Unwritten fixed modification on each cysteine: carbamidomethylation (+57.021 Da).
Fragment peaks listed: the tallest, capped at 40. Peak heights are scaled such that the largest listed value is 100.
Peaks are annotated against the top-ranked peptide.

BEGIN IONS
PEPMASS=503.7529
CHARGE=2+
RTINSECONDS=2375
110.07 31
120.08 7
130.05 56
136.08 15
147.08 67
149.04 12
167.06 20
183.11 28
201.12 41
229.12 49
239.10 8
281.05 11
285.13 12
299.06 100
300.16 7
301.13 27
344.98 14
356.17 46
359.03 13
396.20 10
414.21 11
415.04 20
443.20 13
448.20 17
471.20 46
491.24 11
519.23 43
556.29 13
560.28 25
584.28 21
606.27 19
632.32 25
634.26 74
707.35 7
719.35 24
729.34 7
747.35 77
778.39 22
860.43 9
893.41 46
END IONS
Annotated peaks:
147.08 y(1)+ +Q
560.28 y(4)+ +HYI
707.35 y(5)+ +F
778.39 y(6)+ +A
893.41 y(7)+ +D
229.12 b(2)+ +ID
300.16 b(3)+ +A
584.28 b(5)+ +FH
747.35 b(6)+ +Y
860.43 b(7)+ +I
130.05 y(1)-NH3+
729.34 b(6)-H2O+
201.12 a(2)+
556.29 a(5)+
719.35 a(6)+
285.13 int FH
301.13 int HY
356.17 int AFH
414.21 int HYI
448.20 int FHY
471.20 int DAFH
519.23 int AFHY
110.07 imm H
120.08 imm F
136.08 imm Y
Best candidate: IDAFHYIQ (0.99)
Modified residues: none; Formula: C48H67N11O13; Precursor mass error: -0.7 ppm; Share of listed intensity explained: 66%; Source protein: 5'-nucleotidase domain-containing protein 3 (NT5DC3, Q86UY8); Position in protein: 162-169; Observed mass: 1005.491 Da; Order not shown by the fragments: none

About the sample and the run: Origin (species): Homo sapiens. Which fragmentation method? HCD.